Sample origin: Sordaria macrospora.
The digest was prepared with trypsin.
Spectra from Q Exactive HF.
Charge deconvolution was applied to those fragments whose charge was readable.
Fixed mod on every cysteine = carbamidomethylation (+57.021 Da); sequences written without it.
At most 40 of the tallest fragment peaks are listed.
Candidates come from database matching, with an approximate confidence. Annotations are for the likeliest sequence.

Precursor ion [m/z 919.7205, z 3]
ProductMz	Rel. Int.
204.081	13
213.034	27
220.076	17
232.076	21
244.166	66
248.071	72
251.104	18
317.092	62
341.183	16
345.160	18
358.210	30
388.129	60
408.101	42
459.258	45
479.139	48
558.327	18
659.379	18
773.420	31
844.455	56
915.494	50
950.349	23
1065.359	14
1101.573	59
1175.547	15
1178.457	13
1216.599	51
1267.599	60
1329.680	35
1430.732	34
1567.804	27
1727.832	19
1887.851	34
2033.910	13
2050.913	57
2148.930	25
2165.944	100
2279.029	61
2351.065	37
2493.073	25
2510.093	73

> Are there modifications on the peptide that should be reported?
No, none to report.

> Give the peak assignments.
244.166: y2 +PK | 358.210: y3 +N | 459.258: y4 +T | 558.327: y5 +V | 659.379: y6 +T | 773.420: y7 +N | 844.455: y8 +A | 915.494: y9 +A | 1101.573: y10 +W | 1216.599: y11 +D | 1329.680: y12 +L | 1430.732: y13 +T | 1567.804: y14 +H | 1727.832: y15 +C | 1887.851: y16 +C | 2050.913: y17 +Y | 2165.944: y18 +D | 2279.029: y19 +I | 1175.547: y20++ +A | 2510.093: y21 +C | 248.071: b2 +SC | 408.101: b3 +C | 479.139: b4 +A | 341.183: y3-NH3 | 2148.930: y18-NH3 | 2493.073: y21-NH3 | 220.076: a2 | 204.081: int(CA-CO) | 232.076: int(CA) | 345.160: int(CAI)

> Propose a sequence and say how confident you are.
SCCAIDYCCHTLDWAANTVTNPK, 99%

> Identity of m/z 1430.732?
m/z 1430.732: y13, the last 13 residues (TLDWAANTVTNPK), charge 1+.

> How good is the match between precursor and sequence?
Error in ppm: -2.0 (calculated m/z 919.7223).

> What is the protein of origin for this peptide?
Uncharacterized protein (SMACR_00877, A0A8S8ZJP6), residues 169 to 191; it is shared, with other genes numbering 1.

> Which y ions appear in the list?
y2, y3, y4, y5, y6, y7, y8, y9, y10, y11, y12, y13, y14, y15, y16, y17, y18, y19, y20 and y21.